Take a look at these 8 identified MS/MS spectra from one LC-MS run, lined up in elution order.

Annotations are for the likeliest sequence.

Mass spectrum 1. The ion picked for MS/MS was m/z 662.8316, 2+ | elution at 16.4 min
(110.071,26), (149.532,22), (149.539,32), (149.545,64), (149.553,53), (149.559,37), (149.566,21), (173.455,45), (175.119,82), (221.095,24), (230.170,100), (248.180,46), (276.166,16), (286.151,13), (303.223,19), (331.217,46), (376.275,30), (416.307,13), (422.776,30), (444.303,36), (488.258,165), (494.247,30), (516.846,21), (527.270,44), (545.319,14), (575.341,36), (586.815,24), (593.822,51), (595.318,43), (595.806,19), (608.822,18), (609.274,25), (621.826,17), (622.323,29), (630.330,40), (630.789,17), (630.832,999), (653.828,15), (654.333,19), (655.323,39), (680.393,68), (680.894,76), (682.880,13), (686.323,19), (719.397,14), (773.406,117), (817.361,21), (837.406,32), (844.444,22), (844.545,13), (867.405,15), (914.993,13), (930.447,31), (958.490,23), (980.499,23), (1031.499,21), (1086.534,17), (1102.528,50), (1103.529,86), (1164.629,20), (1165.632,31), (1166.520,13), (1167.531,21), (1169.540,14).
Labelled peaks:
ion	m/z
y1 +R	175.119
y4 +ANQ	488.258
b1 +[TMT6plex]-T	331.217
b2 +L	444.303
b3 +M	575.341
b5 +M[Oxidation]D	837.406
y2-NH3	286.151
y6-CH4SO	686.323
y7-CH4SO	817.361
y8-CH4SO	930.447
b5-CH4SO	773.406
b6-CH4SO	844.444
b7-CH4SO	958.490
a1	303.223
a2	416.307
p-CH4SO^2+	630.832
p-H2O^2+	653.828
tag ion	230.170
p-H2O^2+ iso1	654.333
Candidates, best first:
- [TMT6plex]-TLMM[Oxidation]DANQR - 85%
- [TMT6plex]-TLM[Oxidation]MDANQR - 5%
The fragments leave the site open.
Bonds covered: 5 of 8 | Protein match: Mitochondrial enolase superfamily member 1 (ENOSF1, Q7L5Y1) | Species: Homo sapiens | Measured neutral mass: 1323.649 Da

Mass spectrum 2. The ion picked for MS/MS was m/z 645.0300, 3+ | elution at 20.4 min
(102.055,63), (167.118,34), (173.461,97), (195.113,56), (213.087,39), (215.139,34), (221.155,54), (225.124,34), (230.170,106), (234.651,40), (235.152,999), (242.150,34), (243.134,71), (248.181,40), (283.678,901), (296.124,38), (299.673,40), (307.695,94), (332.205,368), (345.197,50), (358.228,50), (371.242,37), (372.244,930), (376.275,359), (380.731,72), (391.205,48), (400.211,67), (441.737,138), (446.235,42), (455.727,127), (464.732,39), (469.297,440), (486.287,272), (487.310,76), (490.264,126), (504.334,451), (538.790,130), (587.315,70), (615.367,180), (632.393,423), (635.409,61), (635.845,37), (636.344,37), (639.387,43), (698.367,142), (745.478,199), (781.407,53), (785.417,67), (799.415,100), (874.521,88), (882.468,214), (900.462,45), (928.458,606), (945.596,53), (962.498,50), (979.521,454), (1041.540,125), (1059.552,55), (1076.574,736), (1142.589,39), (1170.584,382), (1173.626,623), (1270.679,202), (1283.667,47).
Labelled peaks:
ion	m/z
y4	446.235
y7 +PLE	785.417
y8 +P	882.468
y8^2+	441.737
y9 +P	979.521
y9^2+	490.264
y10 +P	1076.574
y10^2+	538.790
y11 +P	1173.626
y11^2+	587.315
y12 +P	1270.679
y12^2+	635.845
b2 +[TMT6plex]-AA	372.244
b3 +P	469.297
y9-NH3	962.498
y10-NH3	1059.552
Imm-E	102.055
tag ion	230.170
y12^2+ iso1	636.344
Candidates, best first:
- [TMT6plex]-AAPPPPPPPPPLESSPR - 99%
Bonds covered: 9 of 16 | Protein match: E3 ubiquitin-protein ligase UBR4 (UBR4, Q5T4S7) | Species: Homo sapiens | Measured neutral mass: 1932.068 Da

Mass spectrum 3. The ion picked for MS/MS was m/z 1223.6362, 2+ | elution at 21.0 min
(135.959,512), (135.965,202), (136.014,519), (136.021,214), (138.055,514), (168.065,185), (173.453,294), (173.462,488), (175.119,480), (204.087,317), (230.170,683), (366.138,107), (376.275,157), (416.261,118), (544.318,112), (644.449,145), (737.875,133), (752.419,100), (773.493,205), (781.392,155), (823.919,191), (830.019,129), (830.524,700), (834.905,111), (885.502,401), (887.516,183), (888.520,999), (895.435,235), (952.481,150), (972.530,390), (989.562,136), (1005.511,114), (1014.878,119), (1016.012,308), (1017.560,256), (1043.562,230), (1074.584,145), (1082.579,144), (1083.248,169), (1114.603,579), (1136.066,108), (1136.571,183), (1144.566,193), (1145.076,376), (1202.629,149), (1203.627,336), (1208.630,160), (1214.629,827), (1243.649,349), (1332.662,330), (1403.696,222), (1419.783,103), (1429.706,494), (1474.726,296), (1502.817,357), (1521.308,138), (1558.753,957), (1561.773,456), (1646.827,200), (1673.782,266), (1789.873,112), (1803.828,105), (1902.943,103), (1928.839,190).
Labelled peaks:
ion	m/z
y1 +R	175.119
y3 +IQ	416.261
y4 +Q	544.318
y7 +PML	885.502
y8 +S	972.530
y9 +A	1043.562
y10 +A	1114.603
y11 +E	1243.649
y13 +GE	1429.706
y14 +E	1558.753
y15 +D	1673.782
b2 +[TMT6plex]-GK[TMT6plex]	644.449
b3 +E	773.493
b4 +D	888.520
b5 +E	1017.560
b6 +G	1074.584
b7 +E	1203.627
b8 +E	1332.662
b9 +A	1403.696
b10 +A	1474.726
b10^2+	737.875
b11 +S	1561.773
b11^2+	781.392
b13 +PM	1789.873
b13^2+	895.435
b14 +L	1902.943
b15^2+ +Q	1016.012
b17^2+ +IQ	1136.571
a5	989.562
p-H2O^2+	1214.629
tag ion	230.170
Candidates, best first:
- [TMT6plex]-GK[TMT6plex]EDEGEEAASPMLQIQR - 99%
Bonds covered: 14 of 17 | Protein match: Cytoplasmic dynein 1 heavy chain 1 (DYNC1H1, Q14204) | Species: Homo sapiens | Measured neutral mass: 2445.258 Da

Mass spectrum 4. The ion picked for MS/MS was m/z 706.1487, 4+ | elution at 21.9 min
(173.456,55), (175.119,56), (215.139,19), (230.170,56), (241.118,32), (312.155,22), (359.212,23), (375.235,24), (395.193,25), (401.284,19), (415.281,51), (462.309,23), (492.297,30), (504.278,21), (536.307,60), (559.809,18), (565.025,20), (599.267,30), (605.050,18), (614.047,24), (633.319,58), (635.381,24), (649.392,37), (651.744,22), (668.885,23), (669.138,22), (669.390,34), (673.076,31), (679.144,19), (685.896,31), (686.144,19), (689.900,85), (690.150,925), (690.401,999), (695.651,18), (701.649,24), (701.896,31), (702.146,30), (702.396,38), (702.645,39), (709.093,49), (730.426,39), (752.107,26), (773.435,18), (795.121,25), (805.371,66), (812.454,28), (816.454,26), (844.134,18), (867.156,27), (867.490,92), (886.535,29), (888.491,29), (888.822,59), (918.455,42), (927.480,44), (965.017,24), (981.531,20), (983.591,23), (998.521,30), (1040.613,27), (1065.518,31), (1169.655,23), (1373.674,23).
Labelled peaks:
ion	m/z
y1 +R	175.119
y3 +TV	375.235
y4 +E	504.278
y5 +E	633.319
y7 +GD	805.371
y8 +L	918.455
y9 +F	1065.518
b1 +[TMT6plex]-E	359.212
b3^2+ +LK[TMT6plex]	415.281
b6^3+ +PTK[TMT6plex]	462.309
b10^3+	635.381
b11^3+ +L	673.076
b13^3+ +GD	730.426
b14^3+ +E	773.435
b15^3+ +E	816.454
y12-CH4SO	1373.674
p-CH4SO^4+	690.150
p-H2O^4+	701.649
p-NH3^4+	701.896
tag ion	230.170
p-CH4SO^4+ iso1	690.401
p-NH3^4+ iso1	702.146
p-NH3^4+ iso2	702.396
p-NH3^4+ iso3	702.645
Candidates, best first:
- [TMT6plex]-ELK[TMT6plex]PTK[TMT6plex]PM[Oxidation]QFLGDEETVR - 90%
Bonds covered: 10 of 17 | Protein match: Phosphoglycerate mutase 2 (PGAM2, P15259) | Species: Homo sapiens | Measured neutral mass: 2820.566 Da

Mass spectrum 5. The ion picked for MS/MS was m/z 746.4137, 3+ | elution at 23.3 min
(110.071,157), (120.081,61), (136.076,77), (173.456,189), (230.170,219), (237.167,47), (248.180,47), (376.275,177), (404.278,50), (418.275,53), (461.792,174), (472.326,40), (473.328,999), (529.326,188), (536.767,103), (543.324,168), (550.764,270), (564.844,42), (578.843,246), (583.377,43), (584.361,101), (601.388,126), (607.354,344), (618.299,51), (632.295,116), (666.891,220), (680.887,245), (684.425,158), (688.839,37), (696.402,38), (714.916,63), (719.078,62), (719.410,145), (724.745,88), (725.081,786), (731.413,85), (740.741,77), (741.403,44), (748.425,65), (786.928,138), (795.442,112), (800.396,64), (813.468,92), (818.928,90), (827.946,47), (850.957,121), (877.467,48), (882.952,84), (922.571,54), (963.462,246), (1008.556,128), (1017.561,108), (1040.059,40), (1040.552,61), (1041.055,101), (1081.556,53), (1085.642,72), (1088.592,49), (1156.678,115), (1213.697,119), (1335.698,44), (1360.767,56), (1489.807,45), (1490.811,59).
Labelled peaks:
ion	m/z
y1 +K[TMT6plex]	376.275
y2 +P	473.328
y2^2+	237.167
y3 +Q	601.388
y4 +M[Oxidation]	748.425
y5 +E	877.467
y7 +GF	1081.556
b3^2+ +[TMT6plex]-K[TMT6plex]TF	418.275
b4 +S	922.571
b4^2+	461.792
b5 +Y	1085.642
b5^2+	543.324
b6 +A	1156.678
b6^2+	578.843
b7 +G	1213.697
b7^2+	607.354
b8 +F	1360.767
b8^2+	680.887
b9 +E	1489.807
b10^2+ +M[Oxidation]	818.928
b11^2+ +Q	882.952
y3-H2O	583.377
y3-NH3	584.361
y4-CH4SO	684.425
y5-CH4SO	813.468
y7-CH4SO	1017.561
y8-CH4SO	1088.592
p-CH4SO^3+	725.081
p-NH3^3+	740.741
Imm-F	120.081
Imm-Y	136.076
tag ion	230.170
b9 iso1	1490.811
Candidates, best first:
- [TMT6plex]-K[TMT6plex]TFSYAGFEM[Oxidation]QPK[TMT6plex] - 99%
Bonds covered: 10 of 12 | Protein match: T-complex protein 1 subunit eta (CCT7, Q99832) | Species: Homo sapiens | Measured neutral mass: 2236.219 Da

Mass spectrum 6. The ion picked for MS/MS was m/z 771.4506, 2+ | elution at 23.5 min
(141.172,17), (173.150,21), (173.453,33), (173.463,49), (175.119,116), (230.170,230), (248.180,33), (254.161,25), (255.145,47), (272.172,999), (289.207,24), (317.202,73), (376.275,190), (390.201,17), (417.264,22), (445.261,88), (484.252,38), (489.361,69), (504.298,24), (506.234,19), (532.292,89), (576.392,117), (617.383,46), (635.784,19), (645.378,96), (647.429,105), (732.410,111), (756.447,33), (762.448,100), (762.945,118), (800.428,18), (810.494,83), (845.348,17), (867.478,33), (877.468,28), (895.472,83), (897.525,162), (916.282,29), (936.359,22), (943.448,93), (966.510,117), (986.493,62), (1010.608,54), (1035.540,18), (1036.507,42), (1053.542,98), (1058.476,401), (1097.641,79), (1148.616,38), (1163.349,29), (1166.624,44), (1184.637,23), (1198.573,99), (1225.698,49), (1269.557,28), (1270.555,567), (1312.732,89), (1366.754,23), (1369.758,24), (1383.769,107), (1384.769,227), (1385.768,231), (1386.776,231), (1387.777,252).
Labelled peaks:
ion	m/z
y1 +K[TMT6plex]	376.275
y2 +L	489.361
y3 +S	576.392
y4 +A	647.429
y5 +Y	810.494
y6 +S	897.525
y7 +L	1010.608
y8 +S	1097.641
y9 +Q	1225.698
b1 +[TMT6plex]-S	317.202
b2 +Q	445.261
b3 +S	532.292
b4 +L	645.378
b5 +S	732.410
b6 +Y	895.472
b7 +A	966.510
b8 +S	1053.542
b9 +L	1166.624
b6-H2O	877.468
b8-H2O	1035.540
b8-NH3	1036.507
b9-H2O	1148.616
a1	289.207
a2	417.264
a3	504.298
a4	617.383
a6	867.478
p-H2O^2+	762.448
tag ion	230.170
p-H2O^2+ iso1	762.945
Candidates, best first:
- [TMT6plex]-SQSLSYASLK[TMT6plex] - 99%
Bonds covered: 9 of 9 | Protein match: A-kinase anchor protein 4 (AKAP4, Q5JQC9) | Species: Homo sapiens | Measured neutral mass: 1540.887 Da

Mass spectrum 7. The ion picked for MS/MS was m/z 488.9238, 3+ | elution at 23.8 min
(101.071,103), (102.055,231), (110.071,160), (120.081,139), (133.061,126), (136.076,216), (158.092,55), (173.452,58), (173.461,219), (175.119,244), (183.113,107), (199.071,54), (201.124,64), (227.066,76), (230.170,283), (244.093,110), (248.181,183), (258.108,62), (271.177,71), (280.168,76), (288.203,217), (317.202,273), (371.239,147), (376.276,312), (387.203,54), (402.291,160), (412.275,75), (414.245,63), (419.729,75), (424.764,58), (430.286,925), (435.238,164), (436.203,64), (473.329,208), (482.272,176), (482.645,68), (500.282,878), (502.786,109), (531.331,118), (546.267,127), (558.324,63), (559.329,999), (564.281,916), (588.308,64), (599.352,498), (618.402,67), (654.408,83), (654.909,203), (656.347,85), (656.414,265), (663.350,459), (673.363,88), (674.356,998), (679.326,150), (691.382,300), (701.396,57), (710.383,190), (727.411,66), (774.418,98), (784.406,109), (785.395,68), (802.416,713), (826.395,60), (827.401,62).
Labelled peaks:
ion	m/z
y1 +R	175.119
y2 +L	288.203
y3 +M[Oxidation]	435.238
y4 +E	564.281
y5 +V	663.350
b1 +[TMT6plex]-S	317.202
b2 +L	430.286
b3 +E	559.329
b4 +D	674.356
b5 +Q	802.416
y1-NH3	158.092
y2-NH3	271.177
y3-CH4SO	371.239
y4-CH4SO	500.282
y4-H2O	546.267
y5-CH4SO	599.352
y6-CH4SO	727.411
y6-H2O^2+	387.203
b2-H2O	412.275
b4-H2O	656.347
b5-H2O	784.406
b5-NH3	785.395
a2	402.291
a3	531.331
a5	774.418
int DQ	244.093
Imm-Q	101.071
Imm-E	102.055
tag ion	230.170
Candidates, best first:
- [TMT6plex]-SLEDQVEM[Oxidation]LR - 99%
Bonds covered: 9 of 9 | Protein match: Glucosidase 2 subunit beta (PRKCSH, P14314) | Species: Homo sapiens | Measured neutral mass: 1463.750 Da

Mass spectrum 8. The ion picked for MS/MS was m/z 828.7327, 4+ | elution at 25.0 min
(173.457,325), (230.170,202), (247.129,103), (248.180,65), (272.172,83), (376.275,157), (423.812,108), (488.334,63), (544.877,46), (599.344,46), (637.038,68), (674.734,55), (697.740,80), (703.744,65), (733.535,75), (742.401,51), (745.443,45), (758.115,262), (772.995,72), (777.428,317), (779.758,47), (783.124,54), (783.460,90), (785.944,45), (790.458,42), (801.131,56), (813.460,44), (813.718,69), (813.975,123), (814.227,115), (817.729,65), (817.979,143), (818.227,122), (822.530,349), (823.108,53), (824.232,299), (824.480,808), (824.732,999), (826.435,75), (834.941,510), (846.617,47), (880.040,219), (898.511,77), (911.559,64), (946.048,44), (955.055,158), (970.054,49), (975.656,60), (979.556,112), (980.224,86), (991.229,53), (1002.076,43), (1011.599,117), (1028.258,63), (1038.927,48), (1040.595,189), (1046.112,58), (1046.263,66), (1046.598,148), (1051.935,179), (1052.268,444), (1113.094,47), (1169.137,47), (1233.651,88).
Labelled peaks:
ion	m/z
y1 +K[TMT6plex]	376.275
y2 +K[TMT6plex]	733.535
y3 +I	846.617
y3^2+	423.812
y4 +E	975.656
y4^2+	488.334
y5^2+ +L	544.877
y11^2+	772.995
y12^2+ +V	822.530
y13^2+ +D	880.040
y15^2+ +ED	1002.076
y17^3+ +LR	758.115
y18^3+ +E	801.131
b6	911.559
b7 +E	1040.595
b11^2+	777.428
b12^2+ +D	834.941
b20^2+	1169.137
b20^3+	779.758
b21^2+ +E	1233.651
b23^3+ +IK[TMT6plex]	979.556
b12-NH3^2+	826.435
p-H2O^4+	824.232
p-NH3^4+	824.480
tag ion	230.170
p-NH3^4+ iso1	824.732
Candidates, best first:
- [TMT6plex]-IVSRPEELREDDVGTGAGLLEIK[TMT6plex]K[TMT6plex] - 90%
Bonds covered: 11 of 23 | Protein match: T-complex protein 1 subunit gamma (CCT3, P49368) | Species: Homo sapiens | Measured neutral mass: 3310.902 Da

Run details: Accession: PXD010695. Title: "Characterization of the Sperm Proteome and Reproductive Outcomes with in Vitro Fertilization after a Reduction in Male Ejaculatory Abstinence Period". In terms of species, the sample is from Homo sapiens. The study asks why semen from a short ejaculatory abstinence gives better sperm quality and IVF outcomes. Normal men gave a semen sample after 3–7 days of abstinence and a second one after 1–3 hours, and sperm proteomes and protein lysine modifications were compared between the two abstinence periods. Recorded for this sample: material: sperm from semen; clinical group: normal. Digestion protease: trypsin. Spectra were acquired by HCD fragmentation; the instrument was Orbitrap Fusion.